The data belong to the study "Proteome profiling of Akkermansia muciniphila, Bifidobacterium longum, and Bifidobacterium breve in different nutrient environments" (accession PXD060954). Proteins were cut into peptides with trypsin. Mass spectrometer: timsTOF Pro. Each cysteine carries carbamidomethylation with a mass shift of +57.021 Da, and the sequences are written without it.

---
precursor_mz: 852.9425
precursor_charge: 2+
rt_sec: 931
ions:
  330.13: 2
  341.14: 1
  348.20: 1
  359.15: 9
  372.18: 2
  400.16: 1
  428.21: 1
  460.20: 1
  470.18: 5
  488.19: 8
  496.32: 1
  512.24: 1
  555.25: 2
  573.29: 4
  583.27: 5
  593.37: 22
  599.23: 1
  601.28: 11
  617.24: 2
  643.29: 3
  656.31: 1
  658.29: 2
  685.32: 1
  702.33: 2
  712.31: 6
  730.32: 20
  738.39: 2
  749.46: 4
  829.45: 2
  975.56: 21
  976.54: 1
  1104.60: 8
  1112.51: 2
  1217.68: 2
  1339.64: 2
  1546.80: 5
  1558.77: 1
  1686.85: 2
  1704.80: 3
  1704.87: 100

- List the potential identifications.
  * SAAEELEPEGVPHIVK [confident]

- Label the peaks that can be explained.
  b(4)-H2O (341.14); b(4) (359.15); int. EEL (372.18); a(5) (460.20); b(5)-H2O (470.18); b(5) (488.19); y(4) (496.32); a(6) (573.29); b(6)-H2O (583.27); y(5) (593.37); b(6) (601.28); a(7) (702.33); b(7)-H2O (712.31); b(7) (730.32); y(13)++ (738.39); y(7) (749.46); y(9) (975.56); y(10) (1104.60); b(11) (1112.51); y(11) (1217.68); y(14) (1546.80); b(15) (1558.77); prec (1704.87)

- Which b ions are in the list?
  b4, b5, b6, b7, b11 and b15.

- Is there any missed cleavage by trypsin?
  None were missed.

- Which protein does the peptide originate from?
  Peptidoglycan-binding LysM (Amuc_0657, B2UPV9), residues 207 to 222.